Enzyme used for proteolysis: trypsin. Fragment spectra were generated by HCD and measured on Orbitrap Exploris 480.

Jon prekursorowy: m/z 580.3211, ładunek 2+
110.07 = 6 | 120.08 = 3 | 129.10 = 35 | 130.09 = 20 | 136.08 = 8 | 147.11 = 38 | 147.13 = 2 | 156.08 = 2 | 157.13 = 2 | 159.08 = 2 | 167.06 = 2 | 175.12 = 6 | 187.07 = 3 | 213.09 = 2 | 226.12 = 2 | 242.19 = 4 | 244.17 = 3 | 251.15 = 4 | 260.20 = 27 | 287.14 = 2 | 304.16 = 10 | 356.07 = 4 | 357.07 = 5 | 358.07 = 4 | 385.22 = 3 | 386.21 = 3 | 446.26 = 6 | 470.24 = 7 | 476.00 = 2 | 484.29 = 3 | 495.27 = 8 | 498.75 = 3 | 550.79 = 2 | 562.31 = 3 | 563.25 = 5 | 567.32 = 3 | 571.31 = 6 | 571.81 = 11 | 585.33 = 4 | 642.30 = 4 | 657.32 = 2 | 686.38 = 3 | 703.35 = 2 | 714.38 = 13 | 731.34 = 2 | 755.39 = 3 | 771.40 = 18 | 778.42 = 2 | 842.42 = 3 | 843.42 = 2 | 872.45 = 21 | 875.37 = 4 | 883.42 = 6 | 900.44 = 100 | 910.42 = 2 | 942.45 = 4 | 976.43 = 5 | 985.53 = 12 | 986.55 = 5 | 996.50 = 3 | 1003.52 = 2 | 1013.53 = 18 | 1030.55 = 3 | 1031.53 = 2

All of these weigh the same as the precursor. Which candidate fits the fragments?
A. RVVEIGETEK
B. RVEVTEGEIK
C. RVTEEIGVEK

B fits best.

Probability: 99%
Marked peaks: y1-18 at 129.10; y1-17 at 130.09; y1 at 147.11; int. EG-28 at 159.08; int. EG at 187.07; y2-18 at 242.19; y2 at 260.20; b3 at 385.22; b7^2+ at 386.21; y4 at 446.26; b4 at 484.29; b9-17^2+ at 498.75; b5-18 at 567.32; parent-18^2+ at 571.31; parent-17^2+ at 571.81; b5 at 585.33; b6 at 714.38; b7 at 771.40; a8 at 872.45; b8-17 at 883.42; b8 at 900.44; y9-18 at 985.53; b9-17 at 996.50; y9 at 1003.52; b9 at 1013.53